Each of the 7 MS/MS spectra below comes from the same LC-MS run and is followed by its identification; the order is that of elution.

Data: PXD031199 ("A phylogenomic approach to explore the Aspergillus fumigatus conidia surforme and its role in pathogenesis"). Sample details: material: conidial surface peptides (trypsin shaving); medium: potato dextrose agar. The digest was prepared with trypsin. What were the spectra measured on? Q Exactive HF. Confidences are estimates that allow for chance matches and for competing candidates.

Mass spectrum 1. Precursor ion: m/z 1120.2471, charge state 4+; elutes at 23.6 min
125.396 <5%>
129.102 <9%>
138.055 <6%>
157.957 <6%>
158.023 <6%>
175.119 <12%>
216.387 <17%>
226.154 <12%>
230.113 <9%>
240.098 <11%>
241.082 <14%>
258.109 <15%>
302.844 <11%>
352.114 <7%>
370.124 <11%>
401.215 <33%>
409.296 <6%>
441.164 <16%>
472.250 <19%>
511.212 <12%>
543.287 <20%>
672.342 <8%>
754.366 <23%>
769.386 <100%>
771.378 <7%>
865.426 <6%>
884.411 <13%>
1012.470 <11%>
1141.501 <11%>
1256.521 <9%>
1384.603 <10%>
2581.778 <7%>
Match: QEEAAPKQEEAAPKQEQEREQGSEQEEQDEQDPEAAPER (90%)
Precursor mass error: -1.5 ppm
Bond coverage: 13 of 38
Peaks accounted for:
175.12 y1+
226.15 int. PK
230.11 a2+
240.10 b2-H2O+
241.08 b2-NH3+
258.11 b2+
370.12 b3-NH3+
401.22 y3+
441.16 b4-NH3+
472.25 y4+
511.21 b5-H2O+
543.29 y5+
672.34 y6+
754.37 b7+
769.39 y7+
884.41 y8+
1012.47 y9+
1141.50 y10+
1256.52 y11+
1384.60 y12+

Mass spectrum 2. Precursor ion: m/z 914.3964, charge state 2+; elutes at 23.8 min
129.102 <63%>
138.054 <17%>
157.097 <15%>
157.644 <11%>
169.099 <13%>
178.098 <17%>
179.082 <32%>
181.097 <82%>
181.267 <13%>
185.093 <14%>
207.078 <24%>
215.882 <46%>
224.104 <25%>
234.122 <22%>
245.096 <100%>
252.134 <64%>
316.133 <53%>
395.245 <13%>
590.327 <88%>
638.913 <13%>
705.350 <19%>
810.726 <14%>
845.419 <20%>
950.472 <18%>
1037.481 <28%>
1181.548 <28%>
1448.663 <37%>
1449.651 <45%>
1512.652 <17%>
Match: M(+15.99)PAPSM(+15.99)GSSSSADGTLGSR (90%)
Precursor mass error: +0.4 ppm
Bond coverage: 7 of 18
From protein: Uncharacterized protein (CNMCM8927_005679, A0AAN5YRC4)
Residues: 269-287
Peaks accounted for:
181.10 b2-CH4SO+
245.10 b2+
252.13 b3-CH4SO+
316.13 b3+
590.33 y6+
705.35 y7+
845.42 y9-H2O+
950.47 y10+
1037.48 y11+
1181.55 y13+
1448.66 y16-CH4SO+
1512.65 y16+

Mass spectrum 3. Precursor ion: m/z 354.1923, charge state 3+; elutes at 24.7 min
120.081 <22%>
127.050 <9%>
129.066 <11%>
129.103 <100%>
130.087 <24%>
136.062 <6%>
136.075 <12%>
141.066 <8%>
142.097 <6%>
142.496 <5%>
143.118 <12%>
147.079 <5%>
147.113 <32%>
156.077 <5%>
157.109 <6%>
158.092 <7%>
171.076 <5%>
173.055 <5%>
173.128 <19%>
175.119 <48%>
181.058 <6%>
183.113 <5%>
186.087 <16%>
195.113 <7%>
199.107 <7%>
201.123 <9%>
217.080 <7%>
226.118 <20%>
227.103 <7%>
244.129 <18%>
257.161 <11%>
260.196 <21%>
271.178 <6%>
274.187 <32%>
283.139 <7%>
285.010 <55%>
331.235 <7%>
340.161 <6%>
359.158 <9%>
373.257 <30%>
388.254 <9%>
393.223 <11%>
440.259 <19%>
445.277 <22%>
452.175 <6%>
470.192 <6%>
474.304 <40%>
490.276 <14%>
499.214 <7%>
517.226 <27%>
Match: KDDEVTVVR (99%)
Precursor mass error: -0.9 ppm
Bond coverage: 6 of 8
Peaks accounted for:
157.11 y1-H2O+
158.09 y1-NH3+
171.08 b3-H2O++
175.12 y1+
226.12 b2-H2O+
227.10 b2-NH3+
244.13 b2+
257.16 y2-NH3+
274.19 y2+
359.16 b3+
373.26 y3+
470.19 b4-H2O+
474.30 y4+

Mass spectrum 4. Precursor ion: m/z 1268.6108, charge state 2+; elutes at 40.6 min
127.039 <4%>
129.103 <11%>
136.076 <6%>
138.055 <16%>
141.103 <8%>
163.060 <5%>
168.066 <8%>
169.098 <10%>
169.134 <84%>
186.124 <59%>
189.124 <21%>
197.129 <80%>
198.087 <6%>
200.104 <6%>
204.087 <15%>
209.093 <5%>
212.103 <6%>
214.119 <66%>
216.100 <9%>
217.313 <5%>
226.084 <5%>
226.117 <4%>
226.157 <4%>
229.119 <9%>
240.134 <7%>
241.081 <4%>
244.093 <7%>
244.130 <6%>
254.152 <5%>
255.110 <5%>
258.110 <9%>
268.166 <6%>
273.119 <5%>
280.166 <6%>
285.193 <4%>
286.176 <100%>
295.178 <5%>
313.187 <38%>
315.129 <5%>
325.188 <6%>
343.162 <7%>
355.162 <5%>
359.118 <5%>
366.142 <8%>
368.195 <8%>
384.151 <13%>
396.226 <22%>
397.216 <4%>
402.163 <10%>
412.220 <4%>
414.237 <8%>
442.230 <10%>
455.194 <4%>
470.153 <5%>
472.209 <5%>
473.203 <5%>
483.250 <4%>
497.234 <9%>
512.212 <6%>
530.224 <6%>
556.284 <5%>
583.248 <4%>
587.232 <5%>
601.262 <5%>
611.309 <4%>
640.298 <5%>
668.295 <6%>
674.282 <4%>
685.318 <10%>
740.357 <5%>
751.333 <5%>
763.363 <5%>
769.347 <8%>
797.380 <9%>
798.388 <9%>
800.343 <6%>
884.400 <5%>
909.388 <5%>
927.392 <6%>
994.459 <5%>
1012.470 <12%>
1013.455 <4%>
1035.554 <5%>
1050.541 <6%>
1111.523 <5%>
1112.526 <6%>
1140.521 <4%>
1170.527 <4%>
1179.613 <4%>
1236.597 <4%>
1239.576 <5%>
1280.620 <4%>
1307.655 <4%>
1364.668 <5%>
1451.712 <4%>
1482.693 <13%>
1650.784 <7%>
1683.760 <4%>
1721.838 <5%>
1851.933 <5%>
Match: NVVENEDSGPVVKDPAAQEGSQPVA (99%)
Precursor mass error: -0.7 ppm
Bond coverage: 13 of 24
Peaks accounted for:
186.12 a2+
189.12 y2+
214.12 b2+
240.13 int. PAA
254.15 int. GPV
255.11 int. GSQ-H2O
268.17 y3-H2O+
273.12 int. GSQ
285.19 a3+
286.18 y3+
295.18 b3-H2O+
313.19 b3+
315.13 int. QEG
325.19 int. QPV
343.16 int. VEN
355.16 int. DPAA
359.12 int. NED
368.20 int. PAAQ
396.23 y4-H2O+
402.16 int. QEGS
412.22 int. KDPA
414.24 y4+
442.23 b4+
483.25 y5-H2O+
497.23 int. PAAQE
668.30 b6-NH3+
685.32 b6+
797.38 y8-H2O+
798.39 y8-H2O+ isotope
800.34 b7+
1112.53 y22++
1140.52 b11+
1239.58 b12+
1280.62 y13-NH3+
1482.69 b14+
1650.78 b16+
1721.84 b17+
1851.93 y19+

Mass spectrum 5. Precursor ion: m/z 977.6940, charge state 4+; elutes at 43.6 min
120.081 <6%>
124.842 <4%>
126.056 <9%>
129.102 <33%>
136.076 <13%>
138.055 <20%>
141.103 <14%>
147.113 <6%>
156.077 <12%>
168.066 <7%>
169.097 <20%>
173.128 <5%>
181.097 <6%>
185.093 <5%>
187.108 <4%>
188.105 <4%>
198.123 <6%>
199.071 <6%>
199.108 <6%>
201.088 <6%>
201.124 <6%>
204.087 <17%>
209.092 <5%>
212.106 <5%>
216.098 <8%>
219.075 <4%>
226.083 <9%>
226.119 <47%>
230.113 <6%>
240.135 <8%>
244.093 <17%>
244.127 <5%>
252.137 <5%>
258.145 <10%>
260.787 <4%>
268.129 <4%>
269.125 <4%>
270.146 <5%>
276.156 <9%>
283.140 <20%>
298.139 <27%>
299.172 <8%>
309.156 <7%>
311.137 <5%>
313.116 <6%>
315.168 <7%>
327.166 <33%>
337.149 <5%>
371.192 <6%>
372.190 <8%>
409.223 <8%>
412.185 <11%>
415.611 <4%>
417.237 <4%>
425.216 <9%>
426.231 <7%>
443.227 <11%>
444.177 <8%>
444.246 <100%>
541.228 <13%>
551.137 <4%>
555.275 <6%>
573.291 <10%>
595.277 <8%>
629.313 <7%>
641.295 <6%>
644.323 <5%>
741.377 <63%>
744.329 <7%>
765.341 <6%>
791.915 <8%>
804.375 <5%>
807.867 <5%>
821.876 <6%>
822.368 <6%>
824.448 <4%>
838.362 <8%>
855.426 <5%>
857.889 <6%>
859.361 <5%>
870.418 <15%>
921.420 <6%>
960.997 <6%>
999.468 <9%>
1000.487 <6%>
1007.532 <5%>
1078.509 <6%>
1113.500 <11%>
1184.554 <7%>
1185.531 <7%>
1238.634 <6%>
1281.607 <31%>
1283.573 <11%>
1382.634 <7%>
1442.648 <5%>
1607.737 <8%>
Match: AGDKAWDDERAAENLAQNESEPQTPANEEPAEPAEK (99%)
Precursor mass error: +1.3 ppm
Bond coverage: 22 of 35
Peaks accounted for:
129.10 y1-H2O+
141.10 int. PA-CO
147.11 y1+
169.10 int. PA
181.10 int. TP-H2O
198.12 int. PQ-CO
199.11 int. TP
201.09 int. AE
216.10 a3+
226.08 b3-H2O+
226.12 int. PQ
230.11 int. QT
244.09 b3+
244.13 int. DK
258.15 y2-H2O+
270.15 int. TPA
276.16 y2+
283.14 int. PAN
298.14 int. EPA
299.17 int. NLA
309.16 int. PQT-H2O
315.17 int. DKA
327.17 int. PQT
371.19 y7++
372.19 b4+
412.19 int. PANE
425.22 b5-H2O+
426.23 y4-H2O+
443.23 b5+
444.25 y4+
541.23 int. PANEE
555.28 y5-H2O+
573.29 y5+
629.31 b6+
641.30 y12++
644.32 y6+
741.38 y7+
744.33 b7+
765.34 b14++
804.38 y15++
821.88 b15++
859.36 b8+
870.42 y8+
921.42 b17++
999.47 y9+
1113.50 y10+
1184.55 y11+
1281.61 y12+
1382.63 y13+
1607.74 y15+

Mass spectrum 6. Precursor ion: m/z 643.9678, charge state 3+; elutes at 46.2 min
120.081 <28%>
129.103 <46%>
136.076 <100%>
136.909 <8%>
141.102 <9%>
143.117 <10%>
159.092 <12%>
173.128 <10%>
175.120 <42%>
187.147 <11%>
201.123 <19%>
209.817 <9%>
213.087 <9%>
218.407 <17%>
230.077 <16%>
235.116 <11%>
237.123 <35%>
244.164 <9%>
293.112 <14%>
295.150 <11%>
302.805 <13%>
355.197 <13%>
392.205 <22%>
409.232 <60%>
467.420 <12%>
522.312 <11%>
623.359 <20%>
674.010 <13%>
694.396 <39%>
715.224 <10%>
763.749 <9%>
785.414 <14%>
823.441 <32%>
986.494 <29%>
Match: NDNDTGDVLYEATLPHR (99%)
Precursor mass error: -2.5 ppm
Bond coverage: 8 of 16
From protein: Cytosolic Cu/Zn superoxide dismutase, putative (CNMCM8927_001907, A0AAN6BKR6)
Residues: 34-50
Peaks accounted for:
136.08 imm(Y)
175.12 y1+
230.08 b2+
235.12 int. PH
293.11 int. YE
295.15 y2-NH3+
392.21 y3-NH3+
409.23 y3+
522.31 y4+
623.36 y5+
694.40 y6+
715.22 b7-NH3+
823.44 y7+
986.49 y8+

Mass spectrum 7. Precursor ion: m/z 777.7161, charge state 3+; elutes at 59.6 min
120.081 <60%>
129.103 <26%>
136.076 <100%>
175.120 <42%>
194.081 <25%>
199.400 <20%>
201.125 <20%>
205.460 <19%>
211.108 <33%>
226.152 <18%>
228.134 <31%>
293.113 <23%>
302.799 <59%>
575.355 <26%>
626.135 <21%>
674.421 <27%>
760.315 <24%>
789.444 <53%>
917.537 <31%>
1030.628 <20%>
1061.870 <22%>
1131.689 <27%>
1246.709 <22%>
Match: VQSDYETDFDTLKDVTSLVR (90%)
Precursor mass error: -0.6 ppm
Bond coverage: 9 of 19
Peaks accounted for:
120.08 imm(F)
136.08 imm(Y)
175.12 y1+
201.13 int. VT
211.11 b2-NH3+
228.13 b2+
293.11 int. YE
575.36 y5+
674.42 y6+
789.44 y7+
917.54 y8+
1030.63 y9+
1131.69 y10+
1246.71 y11+